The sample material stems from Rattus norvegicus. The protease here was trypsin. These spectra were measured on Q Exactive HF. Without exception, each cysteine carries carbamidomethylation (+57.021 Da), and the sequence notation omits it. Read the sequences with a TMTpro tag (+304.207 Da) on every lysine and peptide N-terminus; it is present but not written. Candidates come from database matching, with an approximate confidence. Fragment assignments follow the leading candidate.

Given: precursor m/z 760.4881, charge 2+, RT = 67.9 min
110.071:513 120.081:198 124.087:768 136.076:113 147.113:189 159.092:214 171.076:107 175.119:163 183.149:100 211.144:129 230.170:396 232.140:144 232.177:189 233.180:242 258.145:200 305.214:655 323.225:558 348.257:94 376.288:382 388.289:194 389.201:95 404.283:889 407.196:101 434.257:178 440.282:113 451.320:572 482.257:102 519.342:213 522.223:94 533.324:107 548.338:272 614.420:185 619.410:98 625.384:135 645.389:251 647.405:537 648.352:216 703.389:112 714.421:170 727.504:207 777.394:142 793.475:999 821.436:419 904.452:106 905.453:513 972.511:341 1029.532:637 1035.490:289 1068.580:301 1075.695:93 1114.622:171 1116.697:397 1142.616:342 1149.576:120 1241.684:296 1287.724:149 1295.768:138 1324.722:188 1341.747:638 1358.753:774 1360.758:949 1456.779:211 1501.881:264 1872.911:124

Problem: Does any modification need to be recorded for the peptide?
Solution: No, none.

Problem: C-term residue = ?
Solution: Lysine [K].

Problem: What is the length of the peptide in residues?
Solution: 9 residues long.

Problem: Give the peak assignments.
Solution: y1 +K 451.320, y3 +SS 625.384, y5 +PA 793.475, y8 +PLI 1116.697, b1 +V 404.283, b3 +PL 614.420, b4 +I 727.504, a1 376.288, tag ion 305.214

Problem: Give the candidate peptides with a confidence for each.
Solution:
* VPLIPASSK: 98%

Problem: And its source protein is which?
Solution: Coiled-coil and C2 domain-containing protein 1A (Cc2d1a, Q66HA5), residues 817 to 825.

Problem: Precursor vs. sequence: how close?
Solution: The expected m/z is 760.4888, making the error -0.9 ppm.

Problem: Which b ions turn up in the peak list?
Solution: b1, b3 and b4.

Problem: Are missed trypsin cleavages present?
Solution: The peptide contains none.